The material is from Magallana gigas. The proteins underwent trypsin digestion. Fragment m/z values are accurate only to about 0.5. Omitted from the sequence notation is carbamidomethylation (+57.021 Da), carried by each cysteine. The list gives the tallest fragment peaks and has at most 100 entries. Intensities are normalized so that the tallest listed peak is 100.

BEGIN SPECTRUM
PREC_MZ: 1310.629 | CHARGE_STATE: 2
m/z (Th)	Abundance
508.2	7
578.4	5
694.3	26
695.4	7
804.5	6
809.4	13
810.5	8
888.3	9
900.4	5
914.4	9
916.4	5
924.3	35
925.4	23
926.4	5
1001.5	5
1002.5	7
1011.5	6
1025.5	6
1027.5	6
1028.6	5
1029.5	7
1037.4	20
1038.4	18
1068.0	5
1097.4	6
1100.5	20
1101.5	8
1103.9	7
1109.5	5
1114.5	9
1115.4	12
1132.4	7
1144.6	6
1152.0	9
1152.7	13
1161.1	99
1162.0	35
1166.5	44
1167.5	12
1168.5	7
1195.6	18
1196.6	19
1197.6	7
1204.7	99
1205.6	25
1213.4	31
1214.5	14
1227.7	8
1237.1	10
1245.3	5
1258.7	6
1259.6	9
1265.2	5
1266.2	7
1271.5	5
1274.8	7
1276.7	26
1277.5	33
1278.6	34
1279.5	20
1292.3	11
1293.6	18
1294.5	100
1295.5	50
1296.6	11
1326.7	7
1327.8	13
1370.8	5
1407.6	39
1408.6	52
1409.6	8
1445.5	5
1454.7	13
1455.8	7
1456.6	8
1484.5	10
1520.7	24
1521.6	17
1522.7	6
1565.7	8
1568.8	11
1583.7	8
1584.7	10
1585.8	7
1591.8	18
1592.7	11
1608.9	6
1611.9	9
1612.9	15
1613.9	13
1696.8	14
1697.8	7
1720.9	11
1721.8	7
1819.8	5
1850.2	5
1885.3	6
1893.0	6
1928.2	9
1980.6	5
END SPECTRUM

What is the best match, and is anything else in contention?
* VISPSGTEEEALIQEIDDGEYAVR: almost certain, 99%

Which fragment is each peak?
508.2 = y4+ | 694.3 = y6+ | 695.4 = y6+ iso1 | 809.4 = y7+ | 810.5 = y7+ iso1 | 900.4 = b9+ | 916.4 = y16-H2O++ | 924.3 = y8+ | 1001.5 = a10+ | 1011.5 = b10-H2O+ | 1029.5 = b10+ | 1037.4 = y9+ | 1100.5 = b11+ | 1101.5 = b11+ iso1 | 1152.0 = y21-H2O++ | 1161.1 = y21++ | 1166.5 = y10+ | 1167.5 = y10+ iso1 | 1195.6 = y22-H2O++ or b12-H2O+ | 1204.7 = y22++ | 1213.4 = b12+ | 1214.5 = b12+ iso1 | 1277.5 = y11-NH3+ | 1278.6 = y11-NH3+ iso1 | 1294.5 = y11+ | 1295.5 = y11+ iso1 | 1326.7 = b13+ | 1407.6 = y12+ | 1454.7 = b14+ | 1455.8 = b14+ iso1 | 1520.7 = y13+ | 1521.6 = y13+ iso1 | 1565.7 = b15-H2O+ | 1583.7 = b15+ | 1584.7 = b15+ iso1 | 1591.8 = y14+ | 1592.7 = y14+ iso1 | 1696.8 = b16+ | 1697.8 = b16+ iso1 | 1720.9 = y15+ | 1721.8 = y15+ iso1

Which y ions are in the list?
y4, y6, y7, y8, y9, y10, y11, y12, y13, y14, y15, y21 and y22.

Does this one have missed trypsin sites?
None were missed.